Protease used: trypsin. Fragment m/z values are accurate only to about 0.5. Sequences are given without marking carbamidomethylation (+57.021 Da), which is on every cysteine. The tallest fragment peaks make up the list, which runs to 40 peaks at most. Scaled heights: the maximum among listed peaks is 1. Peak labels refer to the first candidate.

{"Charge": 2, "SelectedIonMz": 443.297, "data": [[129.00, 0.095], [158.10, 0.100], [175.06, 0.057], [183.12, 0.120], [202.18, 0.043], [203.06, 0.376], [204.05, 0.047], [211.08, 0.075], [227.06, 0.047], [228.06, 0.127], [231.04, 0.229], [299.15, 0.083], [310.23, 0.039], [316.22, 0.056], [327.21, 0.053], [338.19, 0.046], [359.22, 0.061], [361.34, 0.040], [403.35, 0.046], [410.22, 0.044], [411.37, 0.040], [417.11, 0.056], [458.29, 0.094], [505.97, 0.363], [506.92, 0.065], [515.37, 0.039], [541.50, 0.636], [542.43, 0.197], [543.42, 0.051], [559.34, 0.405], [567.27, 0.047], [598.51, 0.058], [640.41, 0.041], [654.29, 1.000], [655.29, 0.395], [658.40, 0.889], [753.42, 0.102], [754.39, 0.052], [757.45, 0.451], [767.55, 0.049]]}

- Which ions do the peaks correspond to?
  y1 +R 175.06
y3 +LA 359.22
y4 +V 458.29
y5 +T 559.34
y6 +V 658.40
y7 +V 757.45
b2 +KV 228.06
b3 +V 327.21
y1-NH3 158.10
b2-NH3 211.08
b3-NH3 310.23
b4-H2O 410.22
a3 299.15

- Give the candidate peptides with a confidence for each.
  KVVTVLAR
Match confidence: 0.99
Alternative assignments: none close

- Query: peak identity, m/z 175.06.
  Ion y1 is the peak at m/z 175.06: the last residue (R), charge 1+.

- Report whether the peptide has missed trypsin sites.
  After K1; 1 in total.

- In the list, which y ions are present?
  y1, y3, y4, y5, y6 and y7.

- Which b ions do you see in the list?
  b2 and b3.